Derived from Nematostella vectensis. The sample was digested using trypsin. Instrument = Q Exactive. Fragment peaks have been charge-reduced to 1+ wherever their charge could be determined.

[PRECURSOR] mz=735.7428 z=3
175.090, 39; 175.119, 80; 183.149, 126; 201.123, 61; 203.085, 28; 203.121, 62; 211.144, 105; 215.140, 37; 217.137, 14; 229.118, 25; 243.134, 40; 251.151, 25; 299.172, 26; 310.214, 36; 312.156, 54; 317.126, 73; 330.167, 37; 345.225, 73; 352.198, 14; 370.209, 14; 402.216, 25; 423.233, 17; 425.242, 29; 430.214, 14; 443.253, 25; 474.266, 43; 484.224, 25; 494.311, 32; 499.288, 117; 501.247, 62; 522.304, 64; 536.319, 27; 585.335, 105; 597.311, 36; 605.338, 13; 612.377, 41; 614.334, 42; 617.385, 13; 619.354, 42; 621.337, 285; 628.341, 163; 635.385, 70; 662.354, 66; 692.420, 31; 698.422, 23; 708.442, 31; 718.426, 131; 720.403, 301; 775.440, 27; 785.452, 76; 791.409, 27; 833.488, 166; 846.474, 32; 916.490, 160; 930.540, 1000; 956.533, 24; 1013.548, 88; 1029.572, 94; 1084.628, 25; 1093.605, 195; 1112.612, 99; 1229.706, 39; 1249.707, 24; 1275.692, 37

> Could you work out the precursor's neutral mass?
2204.207 Da = 3 × (m/z − 1.00728).

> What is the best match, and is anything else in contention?
MANIAIKDVGVYPLVFEGIR (99%)

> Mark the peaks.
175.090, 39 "a2"; 175.119, 80 "y1"; 183.149, 126 "internal PL-CO"; 201.123, 61 "?"; 203.085, 28 "b2"; 203.121, 62 "?"; 211.144, 105 "internal PL"; 215.140, 37 "?"; 217.137, 14 "?"; 229.118, 25 "?"; 243.134, 40 "?"; 251.151, 25 "?"; 299.172, 26 "internal ANI"; 310.214, 36 "internal PLV"; 312.156, 54 "?"; 317.126, 73 "b3"; 330.167, 37 "?"; 345.225, 73 "y3"; 352.198, 14 "y6-NH3(2+)"; 370.209, 14 "internal ANIA"; 402.216, 25 "a4"; 423.233, 17 "?"; 425.242, 29 "?"; 430.214, 14 "b4"; 443.253, 25 "?"; 474.266, 43 "y4"; 484.224, 25 "b5-NH3"; 494.311, 32 "?"; 499.288, 117 "?"; 501.247, 62 "b5"; 522.304, 64 "?"; 536.319, 27 "?"; 585.335, 105 "?"; 597.311, 36 "b6-NH3"; 605.338, 13 "?"; 612.377, 41 "?"; 614.334, 42 "b6"; 617.385, 13 "?"; 619.354, 42 "?"; 621.337, 285 "y5"; 628.341, 163 "?"; 635.385, 70 "?"; 662.354, 66 "?"; 692.420, 31 "?"; 698.422, 23 "?"; 708.442, 31 "?"; 718.426, 131 "?"; 720.403, 301 "y6"; 775.440, 27 "?"; 785.452, 76 "?"; 791.409, 27 "?"; 833.488, 166 "y7"; 846.474, 32 "?"; 916.490, 160 "?"; 930.540, 1000 "y8"; 956.533, 24 "b9"; 1013.548, 88 "b10"; 1029.572, 94 "?"; 1084.628, 25 "?"; 1093.605, 195 "y9"; 1112.612, 99 "b11"; 1229.706, 39 "?"; 1249.707, 24 "y11"; 1275.692, 37 "b12"

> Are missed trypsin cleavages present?
1; cleavage was missed after K7.

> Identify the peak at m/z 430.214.
It is b4 at m/z 430.214: the first 4 residues (MANI), charge 1+.

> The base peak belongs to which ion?
m/z: 930.540 | Ion: y8 | Description: the last 8 residues (PLVFEGIR), charge 1+